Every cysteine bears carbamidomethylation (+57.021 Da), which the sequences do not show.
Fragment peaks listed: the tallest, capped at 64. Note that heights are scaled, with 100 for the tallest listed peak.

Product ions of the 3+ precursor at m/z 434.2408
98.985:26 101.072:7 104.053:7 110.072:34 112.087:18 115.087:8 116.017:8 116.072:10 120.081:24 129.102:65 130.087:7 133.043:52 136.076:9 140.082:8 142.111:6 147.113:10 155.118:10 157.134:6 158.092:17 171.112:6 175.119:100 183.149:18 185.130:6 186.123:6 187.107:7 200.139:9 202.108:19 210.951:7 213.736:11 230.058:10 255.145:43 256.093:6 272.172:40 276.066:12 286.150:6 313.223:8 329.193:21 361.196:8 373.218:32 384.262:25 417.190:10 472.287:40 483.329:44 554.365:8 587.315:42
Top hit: KAIAVACDVTPR
Est. probability: 0.50
Competing matches: KALAVACDVTPR, probability 0.50
These differ only by I and L, which have the same mass.
Peak identities (best match):
- y1, 175.119
- y2, 272.172
- y3, 373.218
- y4, 472.287
- y5, 587.315
- b2, 200.139
- b3, 313.223
- b4, 384.262
- b5, 483.329
- b6, 554.365
- y1-NH3, 158.092
- y2-NH3, 255.145
- int. AI-CO, 157.134
- int. AV, 171.112
- int. AI, 185.130
- int. CD, 276.066
- R-NH3 immonium, 112.087
- C(cam) immonium, 133.043

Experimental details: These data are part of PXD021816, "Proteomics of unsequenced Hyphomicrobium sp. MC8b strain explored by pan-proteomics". Sample origin: Hyphomicrobium sp. MC8b. Differential label-free shotgun proteomics of the unsequenced dichloromethane-degrading bacterium Hyphomicrobium sp. MC8b grown with dichloromethane or methanol as sole carbon source (five biological replicates each in the study), searched against a pan-proteome database of 13 Hyphomicrobium genomes. The aim was to identify proteins needed for dichloromethane degradation, notably the DcmA dehalogenase. The sample: strain: MC8b; material: cells; medium: mineral minimal medium; time: exponential phase; genome: PRJEB40967. Digestion enzyme: trypsin. Recorded on Q Exactive HF.